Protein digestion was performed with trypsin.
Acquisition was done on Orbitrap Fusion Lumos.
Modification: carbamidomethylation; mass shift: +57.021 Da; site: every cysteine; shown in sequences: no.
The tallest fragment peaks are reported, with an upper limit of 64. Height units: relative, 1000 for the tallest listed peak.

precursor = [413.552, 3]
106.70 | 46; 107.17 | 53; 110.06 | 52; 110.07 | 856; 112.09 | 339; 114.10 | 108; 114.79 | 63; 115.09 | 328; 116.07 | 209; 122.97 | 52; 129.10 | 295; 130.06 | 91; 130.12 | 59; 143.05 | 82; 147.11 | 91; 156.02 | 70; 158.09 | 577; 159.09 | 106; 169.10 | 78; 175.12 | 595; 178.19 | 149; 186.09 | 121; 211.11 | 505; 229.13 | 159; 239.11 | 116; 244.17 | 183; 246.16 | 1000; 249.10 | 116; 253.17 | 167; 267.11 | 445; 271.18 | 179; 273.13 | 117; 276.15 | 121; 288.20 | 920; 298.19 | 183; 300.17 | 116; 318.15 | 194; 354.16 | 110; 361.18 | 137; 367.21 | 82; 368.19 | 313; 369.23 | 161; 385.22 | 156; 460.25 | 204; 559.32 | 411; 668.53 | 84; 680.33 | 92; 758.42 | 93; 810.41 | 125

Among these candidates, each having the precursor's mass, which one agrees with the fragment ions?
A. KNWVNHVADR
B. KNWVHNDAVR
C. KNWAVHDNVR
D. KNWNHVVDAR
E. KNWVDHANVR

Answer: D (KNWNHVVDAR).

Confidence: high
Peak identities: 175.12 [y1] | 246.16 [y2] | 361.18 [y3] | 460.25 [y4] | 559.32 [y5] | 810.41 [y7] | 680.33 [b5] | 158.09 [y1-NH3] | 229.13 [y2-NH3] | 110.07 [H immonium] | 112.09 [R-NH3 immonium] | 159.09 [W immonium]